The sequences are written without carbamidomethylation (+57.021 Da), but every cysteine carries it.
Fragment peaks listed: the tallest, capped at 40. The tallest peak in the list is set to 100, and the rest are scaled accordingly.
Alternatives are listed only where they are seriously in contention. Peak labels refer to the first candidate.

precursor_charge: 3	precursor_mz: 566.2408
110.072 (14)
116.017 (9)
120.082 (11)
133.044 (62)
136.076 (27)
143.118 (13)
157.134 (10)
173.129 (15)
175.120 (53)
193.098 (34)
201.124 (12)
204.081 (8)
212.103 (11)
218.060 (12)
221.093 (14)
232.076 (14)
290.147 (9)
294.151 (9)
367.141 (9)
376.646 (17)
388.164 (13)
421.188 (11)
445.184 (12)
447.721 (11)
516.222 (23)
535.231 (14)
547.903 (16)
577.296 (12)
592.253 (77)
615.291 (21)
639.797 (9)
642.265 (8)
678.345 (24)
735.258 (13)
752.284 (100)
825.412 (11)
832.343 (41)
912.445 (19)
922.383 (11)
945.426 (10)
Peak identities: 752.284 (y6) | 592.253 (y5) | 133.044 (C(cam) immonium) | 175.120 (y1) | 832.343 (b8) | 136.076 (Y immonium) | 516.222 (b5) | 615.291 (b6) | 376.646 (y6++) | 110.072 (H immonium) | 535.231 (y4) | 735.258 (y6-NH3) | 388.164 (b3) | 218.060 (CG internal) | 445.184 (b4) | 421.188 (y3) | 922.383 (y8) | 945.426 (b9) | 290.147 (y2)
Rank 1: SYHGAVCGLCGNMDR - 0.99
Modifications: only the fixed ones; Elemental formula: C67H105N23O23S3; From protein: IgGFc-binding protein (FCGBP, Q9Y6R7); Protein's organism: Homo sapiens; Observed mass: 1695.701 Da

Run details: Taxon: Homo sapiens. The sample: material: colorectal tissue, microdissected cells (FFPE); clinical group: cancer. Peptides were fragmented with HCD.